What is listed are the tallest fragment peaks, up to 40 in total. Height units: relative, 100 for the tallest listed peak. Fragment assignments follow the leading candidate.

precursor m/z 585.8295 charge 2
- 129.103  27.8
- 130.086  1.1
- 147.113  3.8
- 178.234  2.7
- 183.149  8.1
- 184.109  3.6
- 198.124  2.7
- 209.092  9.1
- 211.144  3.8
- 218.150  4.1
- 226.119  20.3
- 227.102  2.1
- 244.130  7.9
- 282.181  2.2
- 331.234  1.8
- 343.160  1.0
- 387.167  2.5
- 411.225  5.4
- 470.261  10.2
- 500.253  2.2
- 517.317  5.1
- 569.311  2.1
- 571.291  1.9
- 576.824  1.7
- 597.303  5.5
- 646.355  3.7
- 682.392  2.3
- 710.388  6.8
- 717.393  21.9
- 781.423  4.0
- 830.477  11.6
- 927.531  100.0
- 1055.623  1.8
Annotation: 147.113 = y1 | 218.150 = y2 | 331.234 = y3 | 517.317 = y4 | 646.355 = y5 | 717.393 = y6 | 830.477 = y7 | 927.531 = y8 | 1055.623 = y9 | 244.130 = b2 | 129.103 = y1-H2O | 130.086 = y1-NH3 | 226.119 = b2-H2O | 227.102 = b2-NH3 | 576.824 = prec-H2O(2+) | 183.149 = internal-PI-CO | 211.144 = internal-PI | 282.181 = internal-PIA | 387.167 = internal-AEW | 411.225 = internal-PIAE | 500.253 = internal-IAEW | 597.303 = internal-PIAEW | 710.388 = internal-PIAEWL
What it could be:
- DKPIAEWLAK (99%)
Chemical formula: C55H87N13O15
Error: -0.0 ppm
Share of listed intensity explained: 86%
Residues the ladder does not order: none

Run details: The study's record names Spodoptera frugiperda and Trichoplusia ni. The sample: strain: High Five; material: cells; extract: tryptic peptides, high pH reversed-phase prefractionated; method: MaxQuant Andromeda peak list, HCD FTMS. The proteins were cleaved with trypsin. Fragment m/z values are singly charged equivalents where a charge could be assigned, and as recorded otherwise.